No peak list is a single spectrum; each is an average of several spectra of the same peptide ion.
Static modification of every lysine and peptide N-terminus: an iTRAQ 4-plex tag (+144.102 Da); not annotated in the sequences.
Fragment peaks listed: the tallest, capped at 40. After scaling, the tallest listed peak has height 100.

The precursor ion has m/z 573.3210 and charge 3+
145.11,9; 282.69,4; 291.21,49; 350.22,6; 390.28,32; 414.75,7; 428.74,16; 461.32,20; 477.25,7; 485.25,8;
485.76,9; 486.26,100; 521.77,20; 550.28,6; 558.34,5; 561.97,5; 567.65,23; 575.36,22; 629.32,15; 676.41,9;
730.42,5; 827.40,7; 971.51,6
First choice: FKYEDATNAVK
P(correct): 0.99
Next best: none close
Modifications: only the fixed ones
Molecular formula: C70[13C]9H124N17[15N]3O22
Calculated monoisotopic mass: 1716.9412 Da
Matched intensity: 87%
Backbone bonds with an ion: 8 of 10
Order taken from the database: F1-K2, Y3-E4
Marked peaks:
291.21,y1
390.28,y2
461.32,y3
575.36,y4
676.41,y5
282.69,b2++
428.74,b4++
971.51,b5
486.26,b5++
521.77,b6++
629.32,b8++
558.34,y4-NH3
730.42,y6-NH3
477.25,b5-H2O++
567.65,prec-NH3+++
145.11,tag ion

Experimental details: The biological material was derived from Plasmodium falciparum. Acquired with HCD fragmentation.